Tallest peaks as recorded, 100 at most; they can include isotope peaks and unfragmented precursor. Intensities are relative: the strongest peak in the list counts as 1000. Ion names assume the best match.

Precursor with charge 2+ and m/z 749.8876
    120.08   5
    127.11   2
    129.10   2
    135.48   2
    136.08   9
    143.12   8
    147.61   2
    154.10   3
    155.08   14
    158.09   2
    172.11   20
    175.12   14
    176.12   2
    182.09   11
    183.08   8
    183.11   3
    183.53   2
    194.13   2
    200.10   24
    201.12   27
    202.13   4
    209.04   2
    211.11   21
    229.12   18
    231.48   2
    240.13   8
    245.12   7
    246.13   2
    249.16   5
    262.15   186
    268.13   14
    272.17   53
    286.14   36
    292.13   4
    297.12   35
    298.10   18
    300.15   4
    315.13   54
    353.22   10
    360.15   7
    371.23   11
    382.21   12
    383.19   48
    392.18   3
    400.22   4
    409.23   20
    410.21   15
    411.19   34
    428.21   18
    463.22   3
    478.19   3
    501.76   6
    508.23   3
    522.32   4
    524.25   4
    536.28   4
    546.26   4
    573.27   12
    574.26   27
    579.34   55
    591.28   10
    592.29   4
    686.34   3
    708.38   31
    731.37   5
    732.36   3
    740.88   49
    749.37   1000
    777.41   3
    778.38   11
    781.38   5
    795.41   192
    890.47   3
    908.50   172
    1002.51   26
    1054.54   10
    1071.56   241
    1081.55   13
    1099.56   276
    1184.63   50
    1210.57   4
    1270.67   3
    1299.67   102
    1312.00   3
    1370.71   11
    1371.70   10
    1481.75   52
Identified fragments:
y1: 175.12
y2: 272.17
y3: 409.23
y5: 579.34
y6: 708.38
y7: 795.41
y8: 908.50
y9: 1071.56
y9++: 536.28
y10: 1184.63
y11: 1299.67
y12: 1370.71
b2: 200.10
b3: 315.13
b4: 428.21
b5: 591.28
y1-NH3: 158.09
y7-NH3: 778.38
y9-NH3: 1054.54
b2-H2O: 182.09
b2-NH3: 183.08
b3-H2O: 297.12
b3-NH3: 298.10
b4-H2O: 410.21
b4-NH3: 411.19
b5-H2O: 573.27
b5-NH3: 574.26
b11-NH3: 1210.57
a2: 172.11
a4: 400.22
prec-H2O++: 740.88
int IS-H2O: 183.11
int IS: 201.12
int DI: 229.12
int ADI: 300.15
int DIY: 392.18
imm(Y): 136.08
y1 isotope: 176.12
int IS isotope: 202.13
y12 isotope: 1371.70
Candidate: QADIYISEGLHPR (confident)
Modifications: none | Chemical formula: C66H103N19O21 | Monoisotopic mass: 1497.7576 Da | Precursor error: +2.0 ppm | Explained intensity: 43%

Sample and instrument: Species in the dataset: Spodoptera frugiperda and Trichoplusia ni. Sample details: strain: High Five; material: cells; extract: tryptic peptides, high pH reversed-phase prefractionated; method: MaxQuant Andromeda peak list, HCD FTMS. Enzymatic digestion was performed using trypsin. Processing: isotope clusters collapsed and converted to charge 1; other peaks left as measured.